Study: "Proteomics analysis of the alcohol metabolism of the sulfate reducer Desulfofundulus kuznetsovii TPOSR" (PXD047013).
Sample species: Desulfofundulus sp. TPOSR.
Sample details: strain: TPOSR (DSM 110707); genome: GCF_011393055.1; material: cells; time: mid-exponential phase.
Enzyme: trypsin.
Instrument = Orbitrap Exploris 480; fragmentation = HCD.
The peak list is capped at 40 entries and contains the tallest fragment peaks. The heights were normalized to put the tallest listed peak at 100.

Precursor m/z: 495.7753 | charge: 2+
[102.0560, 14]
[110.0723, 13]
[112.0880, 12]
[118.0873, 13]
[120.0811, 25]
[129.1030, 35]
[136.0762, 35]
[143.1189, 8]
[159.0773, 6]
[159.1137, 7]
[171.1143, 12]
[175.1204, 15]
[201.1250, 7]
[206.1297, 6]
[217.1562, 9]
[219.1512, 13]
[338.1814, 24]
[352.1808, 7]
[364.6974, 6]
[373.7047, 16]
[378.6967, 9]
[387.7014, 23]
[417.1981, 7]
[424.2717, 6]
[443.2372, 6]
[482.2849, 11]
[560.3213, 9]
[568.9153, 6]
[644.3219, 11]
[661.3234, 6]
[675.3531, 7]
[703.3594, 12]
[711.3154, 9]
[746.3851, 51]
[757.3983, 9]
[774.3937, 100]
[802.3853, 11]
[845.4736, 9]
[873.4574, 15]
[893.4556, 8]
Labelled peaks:
* 118.0873 = y1
* 217.1562 = y2
* 159.0773 = b2
* 443.2372 = b4
* 703.3594 = b6
* 352.1808 = b6++
* 774.3937 = b7
* 387.7014 = b7++
* 873.4574 = b8
* 378.6967 = b7-H2O++
* 845.4736 = a8
* 112.0880 = immonium R-NH3
* 136.0762 = immonium Y
Likeliest peptide: TGRQPYAVV (98%)
Modified residues: none | Molecular formula: C44H71N13O13 | Error: +6.7 ppm | Matched intensity: 42% | Bond coverage: 5 of 8 | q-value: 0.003 | Source protein: Methylenetetrahydrofolate--tRNA-(uracil-5-)-methyltransferase TrmFO (trmFO, A0A1M6EXW7) | Residues: 255-263 | Neutral mass: 989.536 Da | Specificity: one end was not made by the enzyme | Order not shown by the fragments: T1-G2, R3-Q4, P5-Y6